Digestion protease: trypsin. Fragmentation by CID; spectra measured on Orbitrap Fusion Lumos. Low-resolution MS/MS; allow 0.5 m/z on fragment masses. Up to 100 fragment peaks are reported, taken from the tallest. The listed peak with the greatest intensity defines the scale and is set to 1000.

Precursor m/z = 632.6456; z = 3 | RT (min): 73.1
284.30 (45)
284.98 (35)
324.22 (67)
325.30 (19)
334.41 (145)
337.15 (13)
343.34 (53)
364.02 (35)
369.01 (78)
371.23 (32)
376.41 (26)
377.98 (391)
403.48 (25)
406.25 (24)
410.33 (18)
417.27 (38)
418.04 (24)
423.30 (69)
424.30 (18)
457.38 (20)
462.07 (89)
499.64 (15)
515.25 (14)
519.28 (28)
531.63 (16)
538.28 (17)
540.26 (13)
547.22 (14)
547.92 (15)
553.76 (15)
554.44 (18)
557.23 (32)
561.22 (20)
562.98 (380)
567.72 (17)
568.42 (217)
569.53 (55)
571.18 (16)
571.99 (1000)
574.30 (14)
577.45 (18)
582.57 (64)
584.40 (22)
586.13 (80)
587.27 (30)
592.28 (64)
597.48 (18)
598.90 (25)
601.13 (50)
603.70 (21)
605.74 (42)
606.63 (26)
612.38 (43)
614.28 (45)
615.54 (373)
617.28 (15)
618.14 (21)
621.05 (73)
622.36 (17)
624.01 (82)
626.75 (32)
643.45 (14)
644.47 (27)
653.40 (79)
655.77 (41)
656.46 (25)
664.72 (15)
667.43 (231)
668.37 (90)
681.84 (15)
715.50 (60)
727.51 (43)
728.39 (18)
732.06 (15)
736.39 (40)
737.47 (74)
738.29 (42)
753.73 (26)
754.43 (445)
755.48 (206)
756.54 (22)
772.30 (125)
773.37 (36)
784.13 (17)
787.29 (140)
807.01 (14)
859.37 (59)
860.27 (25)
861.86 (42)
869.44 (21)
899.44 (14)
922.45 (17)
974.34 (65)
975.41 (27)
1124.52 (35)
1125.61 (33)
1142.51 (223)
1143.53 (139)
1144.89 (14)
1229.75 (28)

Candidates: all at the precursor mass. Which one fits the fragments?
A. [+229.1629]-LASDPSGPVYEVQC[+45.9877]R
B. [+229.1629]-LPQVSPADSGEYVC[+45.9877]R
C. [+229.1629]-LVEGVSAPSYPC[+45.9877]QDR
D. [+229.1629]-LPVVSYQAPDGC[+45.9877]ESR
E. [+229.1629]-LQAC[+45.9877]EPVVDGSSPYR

Select B ([+229.1629]-LPQVSPADSGEYVC[+45.9877]R). Looking at matched b and y ions, we get 3 for A, 19 for B, 7 for C, 5 for D and 3 for E.

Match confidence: 0.99
Ions assigned: 324.22 (y(2)) | 334.41 (b(4)++) | 343.34 (b(1)) | 377.98 (b(5)++) | 462.07 (b(7)++) | 562.98 (b(9)++) | 568.42 (b(3)) | 569.53 (b(3) iso1) | 571.99 (y(10)++) | 586.13 (y(4)) | 587.27 (y(4) iso1) | 615.54 (y(11)++) | 667.43 (b(4)) | 668.37 (b(4) iso1) | 754.43 (b(5)) | 755.48 (b(5) iso1) | 772.30 (y(6)) | 773.37 (y(6) iso1) | 787.29 (b(13)++) | 859.37 (y(7)) | 860.27 (y(7) iso1) | 974.34 (y(8)) | 975.41 (y(8) iso1) | 1142.51 (y(10)) | 1143.53 (y(10) iso1)